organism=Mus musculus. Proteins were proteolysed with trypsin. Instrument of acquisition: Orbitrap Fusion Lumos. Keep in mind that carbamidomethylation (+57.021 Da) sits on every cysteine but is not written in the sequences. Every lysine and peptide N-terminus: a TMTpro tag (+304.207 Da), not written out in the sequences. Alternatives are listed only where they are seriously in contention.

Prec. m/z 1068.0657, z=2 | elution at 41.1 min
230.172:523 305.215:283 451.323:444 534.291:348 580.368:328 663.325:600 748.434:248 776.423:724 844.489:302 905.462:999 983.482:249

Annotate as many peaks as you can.
451.323 y1+ +K | 580.368 y2+ +E | 844.489 y4+ +TY | 534.291 b2+ +ND | 663.325 b3+ +E | 776.423 b4+ +I | 905.462 b5+ +E | 305.215 tag ion

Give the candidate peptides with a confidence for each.
NDEIEPAAFTYEK
How sure: very strong
Other candidates: none close

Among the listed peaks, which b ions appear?
b2, b3, b4 and b5.

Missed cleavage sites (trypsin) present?
No missed cleavages.

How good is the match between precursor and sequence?
Against the calculated m/z of 1068.0612, the error is +4.2 ppm.

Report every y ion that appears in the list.
y1, y2 and y4.